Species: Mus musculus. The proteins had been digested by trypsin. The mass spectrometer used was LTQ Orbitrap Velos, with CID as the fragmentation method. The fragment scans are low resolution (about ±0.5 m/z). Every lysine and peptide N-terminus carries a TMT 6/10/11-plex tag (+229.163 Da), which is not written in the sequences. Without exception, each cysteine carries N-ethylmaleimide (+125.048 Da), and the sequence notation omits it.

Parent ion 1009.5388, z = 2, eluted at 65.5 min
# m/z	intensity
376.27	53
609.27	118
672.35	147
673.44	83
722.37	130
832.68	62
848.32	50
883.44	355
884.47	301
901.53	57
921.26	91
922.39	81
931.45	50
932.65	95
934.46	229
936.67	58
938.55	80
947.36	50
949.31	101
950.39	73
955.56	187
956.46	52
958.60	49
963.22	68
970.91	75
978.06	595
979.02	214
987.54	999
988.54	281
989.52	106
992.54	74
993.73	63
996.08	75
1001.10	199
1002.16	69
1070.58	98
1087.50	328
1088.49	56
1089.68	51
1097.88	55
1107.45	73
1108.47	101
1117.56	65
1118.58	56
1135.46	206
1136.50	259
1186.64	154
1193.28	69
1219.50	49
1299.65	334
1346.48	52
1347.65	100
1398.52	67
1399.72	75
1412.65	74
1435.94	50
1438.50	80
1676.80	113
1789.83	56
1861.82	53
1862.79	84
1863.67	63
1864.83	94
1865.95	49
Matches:
1. IYNCTWPNPAQK (0.90)
Theoretical neutral mass: 2017.0497 Da | Bond coverage: 6 of 11 | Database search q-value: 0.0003 | Protein: Inositol 1,4,5-trisphosphate-gated calcium channel ITPR2 (Itpr2, Q9Z329) | Organism: Mus musculus
Peak assignments:
883.44 y6
1135.46 b6
672.35 y4
949.31 b5
921.26 a5
673.44 y4+i
950.39 b5+i
1107.45 a6
1398.52 y9
1117.56 b6-H2O
376.27 y1
1346.48 b8
931.45 b5-H2O
848.32 b4